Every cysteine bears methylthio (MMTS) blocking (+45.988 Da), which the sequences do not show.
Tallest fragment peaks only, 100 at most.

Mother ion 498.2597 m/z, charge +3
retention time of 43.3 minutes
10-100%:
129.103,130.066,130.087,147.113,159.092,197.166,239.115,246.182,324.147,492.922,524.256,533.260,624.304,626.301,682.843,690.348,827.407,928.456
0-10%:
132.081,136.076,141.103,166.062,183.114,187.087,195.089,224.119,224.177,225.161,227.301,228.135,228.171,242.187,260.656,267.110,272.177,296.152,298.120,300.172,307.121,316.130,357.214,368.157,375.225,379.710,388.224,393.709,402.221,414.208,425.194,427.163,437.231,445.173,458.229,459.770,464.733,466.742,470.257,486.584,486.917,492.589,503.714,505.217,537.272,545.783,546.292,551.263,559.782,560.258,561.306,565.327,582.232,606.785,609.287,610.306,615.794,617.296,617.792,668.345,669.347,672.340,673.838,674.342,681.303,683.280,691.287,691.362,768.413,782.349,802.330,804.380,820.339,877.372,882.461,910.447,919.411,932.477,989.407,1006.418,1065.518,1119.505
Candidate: KLWHTHEWEVK
How sure: 99%
Elemental formula: C71H101N19O17
Intensity explained: 76%
Species: Arabidopsis thaliana
Precursor neutral mass: 1491.757 Da
Marked peaks:
mz,ion
129.103,y1-H2O+
130.087,y1-NH3+
147.113,y1+
159.092,W immonium
224.177,b2-H2O+
225.161,b2-NH3+
228.171,y2-H2O+
239.115,HT internal
242.187,b2+
246.182,y2+
267.110,HE internal
272.177,LW-CO internal
296.152,WH-CO internal
298.120,EW-H2O internal
300.172,LW internal
316.130,EW internal
324.147,WH internal
357.214,y3-H2O+
368.157,THE internal
375.225,y3+
393.709,b6-NH3++
402.221,b6++
414.208,y6++
425.194,WHT internal
427.163,EWE-H2O internal
437.231,LWH internal
445.173,EWE internal
458.229,b7-NH3++
464.733,y7++
466.742,b7++
492.589,precursor-NH3+++
492.922,precursor-NH3+++ isotope
505.217,HTHE internal
524.256,y8-H2O++
533.260,y8++
551.263,b8-NH3++
559.782,b8++
561.306,y4+
565.327,b4+
582.232,HEWE internal
615.794,b9-NH3++
617.296,y9-H2O++
617.792,y9-NH3++
624.304,b9++
626.301,y9++
672.340,y5-H2O+
673.838,b10++
674.342,b10++ isotope
682.843,y10++
690.348,y5+
827.407,y6+
910.447,y7-H2O+
928.456,y7+
932.477,b7+
1065.518,y8+

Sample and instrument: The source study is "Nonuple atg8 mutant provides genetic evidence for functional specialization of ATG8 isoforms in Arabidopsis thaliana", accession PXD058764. The sample comes from Arabidopsis thaliana. Recorded for this sample: strain: Col-0; material: seedlings, 7-day-old; extract: streptavidin pull-down of biotinylated proteins, on-bead trypsin digest. Proteins were digested with trypsin. The instrument in this experiment was Orbitrap Exploris 480; ions were fragmented by HCD.